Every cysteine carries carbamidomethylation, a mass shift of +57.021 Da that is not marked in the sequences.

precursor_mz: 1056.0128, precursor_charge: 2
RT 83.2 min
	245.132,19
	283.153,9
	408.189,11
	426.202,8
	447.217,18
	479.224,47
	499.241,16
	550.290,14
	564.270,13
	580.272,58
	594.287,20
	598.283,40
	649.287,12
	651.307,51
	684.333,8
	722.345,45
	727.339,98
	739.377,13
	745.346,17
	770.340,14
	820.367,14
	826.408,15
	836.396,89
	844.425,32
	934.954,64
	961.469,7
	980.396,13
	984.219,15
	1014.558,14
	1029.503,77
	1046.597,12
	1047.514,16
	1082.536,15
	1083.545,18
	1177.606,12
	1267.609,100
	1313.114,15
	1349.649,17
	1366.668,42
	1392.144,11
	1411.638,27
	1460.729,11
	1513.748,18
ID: [Gln->pyro-Glu]-QNLSATFVNAFVNAGFGQDK (0.99)
Modifications: cyclisation to pyroglutamate on the N-terminus
Elemental formula: C95H139N25O30
Precursor error: -0.4 ppm
Share of listed intensity explained: 78%
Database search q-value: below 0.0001
Precursor neutral mass: 2110.011 Da
Fragment assignments: 1267.61 = y12, 727.34 = b7-H2O, 836.40 = y8, 1029.50 = b10, 934.95 = y18-NH3^2+, 580.27 = b6-H2O, 651.31 = y6, 479.22 = b5-H2O, 722.35 = y7, 1366.67 = y13, 598.28 = b6, 844.43 = b8, 594.29 = y5, 1083.55 = y10 isotope, 1513.75 = y14, 447.22 = y4, 745.35 = b7, 1349.65 = y13-NH3, 1047.51 = p-NH3^2+, 1082.54 = y10, 826.41 = b8-H2O, 408.19 = b4-H2O, 1460.73 = b14, 426.20 = b4

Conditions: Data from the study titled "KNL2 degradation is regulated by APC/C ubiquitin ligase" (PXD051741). This sample is of Arabidopsis thaliana origin. Sample details: extract: IgG bead affinity purification, in-gel tryptic digest. Protein digestion was performed with trypsin. Instrument | maXis.